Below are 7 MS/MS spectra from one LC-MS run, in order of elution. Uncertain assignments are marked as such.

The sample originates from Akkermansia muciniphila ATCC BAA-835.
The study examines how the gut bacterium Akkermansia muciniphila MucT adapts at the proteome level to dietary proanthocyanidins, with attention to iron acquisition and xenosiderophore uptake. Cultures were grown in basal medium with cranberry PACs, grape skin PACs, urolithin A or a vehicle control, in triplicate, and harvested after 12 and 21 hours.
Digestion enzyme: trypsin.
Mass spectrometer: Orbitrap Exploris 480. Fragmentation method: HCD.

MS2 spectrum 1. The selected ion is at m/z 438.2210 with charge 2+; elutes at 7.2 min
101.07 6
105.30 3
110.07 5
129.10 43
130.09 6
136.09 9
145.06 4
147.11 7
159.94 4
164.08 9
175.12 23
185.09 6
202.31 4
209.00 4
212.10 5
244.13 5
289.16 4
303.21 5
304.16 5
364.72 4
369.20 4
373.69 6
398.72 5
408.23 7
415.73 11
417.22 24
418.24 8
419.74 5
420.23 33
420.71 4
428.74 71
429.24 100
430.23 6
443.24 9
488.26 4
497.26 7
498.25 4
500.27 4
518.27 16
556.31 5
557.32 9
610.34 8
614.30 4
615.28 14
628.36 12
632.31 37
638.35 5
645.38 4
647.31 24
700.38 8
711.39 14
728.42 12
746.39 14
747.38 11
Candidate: SGVNTGAGGR
Confidence: 99%
Calculated mass: 874.4257 Da
Precursor error: +2.0 ppm
Ion assignments: y_1 (175.12); y_3 (289.16); y_5 (417.22); y_6 (518.27); y_7 (632.31); b_2 (145.06); b_3 (244.13); y_7-H2O (614.30); y_7-NH3 (615.28)

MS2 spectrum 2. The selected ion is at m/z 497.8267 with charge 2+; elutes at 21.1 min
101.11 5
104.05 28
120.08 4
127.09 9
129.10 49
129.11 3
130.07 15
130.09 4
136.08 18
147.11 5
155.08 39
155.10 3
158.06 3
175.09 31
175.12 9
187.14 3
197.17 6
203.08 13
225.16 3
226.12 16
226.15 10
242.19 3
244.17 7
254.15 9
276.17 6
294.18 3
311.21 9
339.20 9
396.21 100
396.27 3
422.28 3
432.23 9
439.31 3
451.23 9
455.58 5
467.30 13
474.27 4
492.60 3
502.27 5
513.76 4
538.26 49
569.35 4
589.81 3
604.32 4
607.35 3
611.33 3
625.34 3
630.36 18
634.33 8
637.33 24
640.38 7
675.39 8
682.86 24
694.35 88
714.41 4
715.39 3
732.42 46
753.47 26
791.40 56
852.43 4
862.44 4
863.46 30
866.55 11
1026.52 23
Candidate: KIIAFKFK
Confidence: 90%
Calculated mass: 993.6375 Da
Precursor error: +1.3 ppm
Ion assignments: y_1 (147.11); y_2 (294.18); y_3 (422.28); y_4 (569.35); y_5 (640.38); y_6 (753.47); y_7 (866.55); b_2 (242.19); y_1-H2O (129.10); y_1-NH3 (130.09); y_2-H2O (276.17); b_2-NH3 (225.16); a_1 (101.11); Imm-F (120.08)
Likely also present: MAPGVSFER (2+, m/z 497.25): y_1 (175.12); b_2 (203.08); y_3 (451.23); y_4 (538.26); y_5 (637.33); y_6 (694.35); y_7 (791.40); y_8 (862.44)

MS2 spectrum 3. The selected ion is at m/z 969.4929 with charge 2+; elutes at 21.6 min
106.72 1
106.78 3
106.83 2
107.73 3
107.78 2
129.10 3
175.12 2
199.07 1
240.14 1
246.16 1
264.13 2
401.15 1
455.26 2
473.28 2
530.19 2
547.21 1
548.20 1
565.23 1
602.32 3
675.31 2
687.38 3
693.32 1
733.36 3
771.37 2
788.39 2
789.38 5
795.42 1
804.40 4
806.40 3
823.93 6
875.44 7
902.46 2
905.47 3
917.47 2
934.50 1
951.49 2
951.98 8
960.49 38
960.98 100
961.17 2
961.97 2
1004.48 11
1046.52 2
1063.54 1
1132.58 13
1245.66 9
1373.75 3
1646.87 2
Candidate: QYGSEKLKEAAMEQVAR
Confidence: 99%
Calculated mass: 1936.9677 Da
Precursor error: +1.8 ppm
Ion assignments: y_1 (175.12); y_2 (246.16); y_4 (473.28); y_5 (602.32); y_6 (733.36); y_7 (804.40); y_8 (875.44); y_9 (1004.48); y_10 (1132.58); y_11 (1245.66); y_12 (1373.75); y_12(2+) (687.38); y_14(2+) (795.42); y_15 (1646.87); y_15(2+) (823.93); y_16(2+) (905.47); b_5 (565.23); b_6 (693.32); b_7 (806.40); b_8 (934.50); b_9 (1063.54); b_5-H2O (547.21); b_5-NH3 (548.20); b_6-H2O (675.31); b_7-H2O (788.39); b_7-NH3 (789.38); b_8-NH3 (917.47); b_9-NH3 (1046.52); a_2 (264.13); prec-H2O(2+) (960.49); prec-NH3(2+) (960.98)

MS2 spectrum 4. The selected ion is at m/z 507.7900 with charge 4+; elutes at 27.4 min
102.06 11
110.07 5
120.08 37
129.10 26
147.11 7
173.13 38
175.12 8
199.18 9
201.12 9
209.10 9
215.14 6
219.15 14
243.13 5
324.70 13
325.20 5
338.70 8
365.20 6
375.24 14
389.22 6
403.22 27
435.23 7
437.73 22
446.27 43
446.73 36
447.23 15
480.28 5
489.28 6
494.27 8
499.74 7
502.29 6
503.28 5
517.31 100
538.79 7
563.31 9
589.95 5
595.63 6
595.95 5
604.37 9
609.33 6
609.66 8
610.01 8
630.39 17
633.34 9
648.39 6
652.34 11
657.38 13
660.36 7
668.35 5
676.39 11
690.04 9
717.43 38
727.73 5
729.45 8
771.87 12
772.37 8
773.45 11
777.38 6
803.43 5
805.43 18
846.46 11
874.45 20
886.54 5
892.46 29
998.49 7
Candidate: TVPVRNLSSDELLELSKK
Confidence: 60%
Alternatives: anything else, 40%
Ion assignments: y_1 (147.11); y_5 (604.37); y_16(3+) (610.01); b_2 (201.12); y_1-H2O (129.10); b_6-H2O(2+) (325.20); a_2 (173.13); prec-H2O(4+) (503.28); Imm-E (102.06)
Likely also present: AHRPTLESIAASIR (3+, m/z 507.96): y_1 (175.12); b_2 (209.10); b_3 (365.20); y_3 (375.24); y_4 (446.27); y_5 (517.31); b_5 (563.31); y_6 (630.39); b_6 (676.39); y_7 (717.43); b_7 (805.43); y_8 (846.46); b_8 (892.46)

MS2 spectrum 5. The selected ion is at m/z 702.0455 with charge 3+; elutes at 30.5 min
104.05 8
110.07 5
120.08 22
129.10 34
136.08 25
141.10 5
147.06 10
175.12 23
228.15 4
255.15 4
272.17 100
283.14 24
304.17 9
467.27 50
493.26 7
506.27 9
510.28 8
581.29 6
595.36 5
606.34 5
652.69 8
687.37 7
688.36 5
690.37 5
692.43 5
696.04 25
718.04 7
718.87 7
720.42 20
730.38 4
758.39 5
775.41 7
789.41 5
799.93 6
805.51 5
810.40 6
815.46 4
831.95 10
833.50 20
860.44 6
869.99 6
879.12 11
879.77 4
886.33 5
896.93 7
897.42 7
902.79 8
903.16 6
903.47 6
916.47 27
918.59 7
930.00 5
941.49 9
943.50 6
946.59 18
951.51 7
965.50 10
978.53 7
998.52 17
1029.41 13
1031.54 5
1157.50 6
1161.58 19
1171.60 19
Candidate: MPGRLIGMSIDTLGRPAYR
Confidence: 90%
Calculated mass: 2103.1081 Da
Precursor error: +3.1 ppm
Ion assignments: y_1 (175.12); y_4 (506.27); y_8(2+) (467.27); y_12(2+) (690.37); y_13(2+) (718.87); y_14(2+) (775.41); y_15(2+) (831.95); b_9 (943.50); b_11 (1171.60); b_15(2+) (799.93); b_18(2+) (965.50); y_17-NH3(2+) (930.00); y_18-NH3(2+) (978.53); prec-H2O(3+) (696.04); Imm-M (104.05); Imm-Y (136.08)
Likely also present: ARPGGAPILLKDCYNFDPR (3+, m/z 701.70): b_2 (228.15); y_2 (272.17); b_6 (510.28); b_8 (720.42); b_9 (833.50); b_10 (946.59); y_8 (1029.41); y_9 (1157.50)

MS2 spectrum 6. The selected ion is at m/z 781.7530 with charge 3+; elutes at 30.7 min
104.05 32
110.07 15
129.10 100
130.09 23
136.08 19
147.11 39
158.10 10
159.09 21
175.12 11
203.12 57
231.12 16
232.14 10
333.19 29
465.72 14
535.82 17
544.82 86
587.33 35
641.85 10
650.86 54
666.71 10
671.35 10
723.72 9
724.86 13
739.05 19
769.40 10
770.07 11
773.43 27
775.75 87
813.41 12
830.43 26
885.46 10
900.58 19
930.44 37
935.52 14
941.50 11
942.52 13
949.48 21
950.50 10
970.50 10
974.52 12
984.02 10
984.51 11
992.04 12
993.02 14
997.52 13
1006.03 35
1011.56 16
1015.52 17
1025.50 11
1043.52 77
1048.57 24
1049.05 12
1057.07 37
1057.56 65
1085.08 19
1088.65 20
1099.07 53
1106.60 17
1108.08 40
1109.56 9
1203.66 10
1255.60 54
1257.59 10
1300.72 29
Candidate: MVDEVREALPDGMGIRKLWK
Confidence: 99%
Calculated mass: 2342.2239 Da
Precursor error: +5.7 ppm
Ion assignments: y_1 (147.11); y_2 (333.19); y_7 (900.58); y_9 (1088.65); y_9(2+) (544.82); y_10 (1203.66); y_11 (1300.72); y_11(2+) (650.86); y_17(3+) (666.71); y_18(2+) (1057.07); y_19(2+) (1106.60); b_2 (231.12); b_8 (930.44); b_8(2+) (465.72); b_9 (1043.52); b_11 (1255.60); b_17(2+) (949.48); b_18(2+) (1006.03); b_19(2+) (1099.07); y_1-H2O (129.10); y_1-NH3 (130.09); y_11-H2O(2+) (641.85); b_18-NH3(2+) (997.52); a_2 (203.12); a_9 (1015.52); prec-H2O(3+) (775.75); Imm-M (104.05); Imm-W (159.09); y_18(2+) M+1 (1057.56)

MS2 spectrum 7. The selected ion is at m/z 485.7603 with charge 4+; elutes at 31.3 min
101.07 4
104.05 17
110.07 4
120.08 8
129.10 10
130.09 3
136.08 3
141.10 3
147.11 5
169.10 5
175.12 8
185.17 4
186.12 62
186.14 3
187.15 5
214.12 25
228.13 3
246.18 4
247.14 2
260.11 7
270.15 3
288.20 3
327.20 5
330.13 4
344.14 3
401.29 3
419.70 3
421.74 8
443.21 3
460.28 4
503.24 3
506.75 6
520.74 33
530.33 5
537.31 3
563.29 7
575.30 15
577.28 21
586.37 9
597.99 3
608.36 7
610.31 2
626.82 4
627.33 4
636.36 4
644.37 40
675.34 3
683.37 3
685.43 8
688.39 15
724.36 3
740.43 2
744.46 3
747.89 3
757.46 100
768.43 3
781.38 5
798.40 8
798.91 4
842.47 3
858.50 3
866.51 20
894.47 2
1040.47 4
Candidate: MQLGHDRMAIVLDDVVK
Confidence: 99%
Calculated mass: 1939.0019 Da
Precursor error: +5.2 ppm
Ion assignments: y_1 (147.11); y_2 (246.18); y_4 (460.28); y_5 (575.30); y_6 (688.39); b_2 (260.11); b_7(2+) (419.70); b_9 (1040.47); b_9(2+) (520.74); b_10(2+) (577.28); b_11(2+) (626.82); b_14(2+) (798.40); y_1-H2O (129.10); y_1-NH3 (130.09); internal-DDV (330.13); internal-LDD (344.14); internal-VLDD (443.21); Imm-Q (101.07); Imm-M (104.05); Imm-H (110.07)